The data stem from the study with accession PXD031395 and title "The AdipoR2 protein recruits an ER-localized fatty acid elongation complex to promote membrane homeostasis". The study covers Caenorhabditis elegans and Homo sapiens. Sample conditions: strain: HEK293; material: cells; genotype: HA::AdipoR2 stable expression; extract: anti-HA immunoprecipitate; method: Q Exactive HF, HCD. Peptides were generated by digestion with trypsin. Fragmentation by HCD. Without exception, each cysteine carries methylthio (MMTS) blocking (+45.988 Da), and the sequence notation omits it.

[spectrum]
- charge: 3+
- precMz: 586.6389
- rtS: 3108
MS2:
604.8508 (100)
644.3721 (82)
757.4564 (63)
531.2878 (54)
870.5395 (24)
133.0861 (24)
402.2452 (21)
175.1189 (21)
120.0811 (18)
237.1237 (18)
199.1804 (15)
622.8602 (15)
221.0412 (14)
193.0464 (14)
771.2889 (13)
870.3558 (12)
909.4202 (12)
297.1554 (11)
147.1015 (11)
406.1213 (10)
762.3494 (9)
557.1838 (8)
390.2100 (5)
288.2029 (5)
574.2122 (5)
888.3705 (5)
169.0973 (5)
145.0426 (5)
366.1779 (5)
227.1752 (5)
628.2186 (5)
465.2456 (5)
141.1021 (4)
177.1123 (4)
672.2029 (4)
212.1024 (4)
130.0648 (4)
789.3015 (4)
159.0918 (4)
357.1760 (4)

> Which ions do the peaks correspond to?
ion	m/z
y1 +R	175.1189
y2 +L	288.2029
y3 +N	402.2452
y4 +E	531.2878
y5 +L	644.3721
y6 +L	757.4564
y7 +I	870.5395
b2 +AC	221.0412
b4 +AN	406.1213
b6 +PA	574.2122
b9 +AGS	789.3015
b10 +V	888.3705
b6-NH3	557.1838
b7-NH3	628.2186
b9-H2O	771.2889
b10-H2O	870.3558
a2	193.0464
internal-PA-CO	141.1021
internal-PA	169.0973
internal-IL-CO	199.1804
internal-NP	212.1024
internal-IL	227.1752
internal-PAAG	297.1554
internal-LEN	357.1760

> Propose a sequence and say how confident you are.
ACANPAAGSVILLENLR
How sure: 99%

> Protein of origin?
Phosphoglycerate kinase 1 (PGK1, P00558, Homo sapiens), residues 107 to 123.